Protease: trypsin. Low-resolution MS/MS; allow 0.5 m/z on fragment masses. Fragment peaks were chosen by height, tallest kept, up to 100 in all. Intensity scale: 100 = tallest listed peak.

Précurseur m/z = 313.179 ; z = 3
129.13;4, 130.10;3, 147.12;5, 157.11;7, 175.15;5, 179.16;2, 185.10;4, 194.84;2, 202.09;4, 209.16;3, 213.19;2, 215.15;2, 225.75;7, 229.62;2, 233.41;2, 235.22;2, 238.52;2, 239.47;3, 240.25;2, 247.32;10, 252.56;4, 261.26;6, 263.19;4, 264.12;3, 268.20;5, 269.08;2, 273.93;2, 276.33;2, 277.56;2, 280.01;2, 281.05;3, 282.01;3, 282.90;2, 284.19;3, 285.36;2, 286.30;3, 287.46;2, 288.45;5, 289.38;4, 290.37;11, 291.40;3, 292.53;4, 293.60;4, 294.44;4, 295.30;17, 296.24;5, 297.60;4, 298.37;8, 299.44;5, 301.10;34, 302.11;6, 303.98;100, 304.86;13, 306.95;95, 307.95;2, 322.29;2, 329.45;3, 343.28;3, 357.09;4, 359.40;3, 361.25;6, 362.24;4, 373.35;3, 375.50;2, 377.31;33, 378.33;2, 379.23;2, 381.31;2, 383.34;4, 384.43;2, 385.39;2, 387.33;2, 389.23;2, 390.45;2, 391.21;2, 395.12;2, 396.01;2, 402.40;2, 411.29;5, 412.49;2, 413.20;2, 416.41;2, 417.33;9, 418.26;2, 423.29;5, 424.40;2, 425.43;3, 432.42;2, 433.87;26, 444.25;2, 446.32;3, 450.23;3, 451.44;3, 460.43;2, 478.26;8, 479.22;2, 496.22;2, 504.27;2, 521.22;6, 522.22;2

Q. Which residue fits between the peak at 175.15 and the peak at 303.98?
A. Between the peaks lies a gap of 128.83, matching glutamate (E), for which the residue mass is 129.04.

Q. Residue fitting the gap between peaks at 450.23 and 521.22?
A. The peaks are 70.99 apart, matching alanine (A) with residue mass 71.04.

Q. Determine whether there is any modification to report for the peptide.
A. No modification to report.

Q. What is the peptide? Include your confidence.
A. ALHQAIER (99%)

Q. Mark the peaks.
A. y1 at 175.15 | b2 at 185.10 | y2 at 303.98 | y6^2 at 377.31 | y3 at 417.33 | y3 13C at 418.26 | y7^2 at 433.87 | b4 at 450.23 | b5 at 521.22 | b5 13C at 522.22